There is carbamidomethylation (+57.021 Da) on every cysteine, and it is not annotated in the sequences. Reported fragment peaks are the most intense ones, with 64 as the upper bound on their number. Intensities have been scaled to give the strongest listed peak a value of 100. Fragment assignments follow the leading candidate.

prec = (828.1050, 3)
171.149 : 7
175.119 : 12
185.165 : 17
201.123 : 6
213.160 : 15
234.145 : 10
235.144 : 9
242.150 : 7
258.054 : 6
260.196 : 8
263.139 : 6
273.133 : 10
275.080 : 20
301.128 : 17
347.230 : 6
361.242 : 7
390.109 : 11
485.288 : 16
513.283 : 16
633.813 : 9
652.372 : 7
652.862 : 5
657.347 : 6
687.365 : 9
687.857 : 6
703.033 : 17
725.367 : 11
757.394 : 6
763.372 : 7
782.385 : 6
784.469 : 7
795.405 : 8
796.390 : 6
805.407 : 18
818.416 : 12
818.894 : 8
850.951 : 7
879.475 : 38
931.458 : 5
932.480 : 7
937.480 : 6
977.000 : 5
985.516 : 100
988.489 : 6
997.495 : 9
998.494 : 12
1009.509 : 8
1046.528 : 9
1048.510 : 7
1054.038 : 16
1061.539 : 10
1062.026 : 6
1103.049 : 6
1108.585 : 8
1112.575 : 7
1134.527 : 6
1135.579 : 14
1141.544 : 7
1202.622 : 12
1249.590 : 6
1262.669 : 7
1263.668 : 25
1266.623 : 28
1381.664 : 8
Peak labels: -
Possible peptides: none found

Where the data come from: This one is from Nasonia vitripennis. Protein cleavage by trypsin. The instrument in this experiment was Q Exactive HF.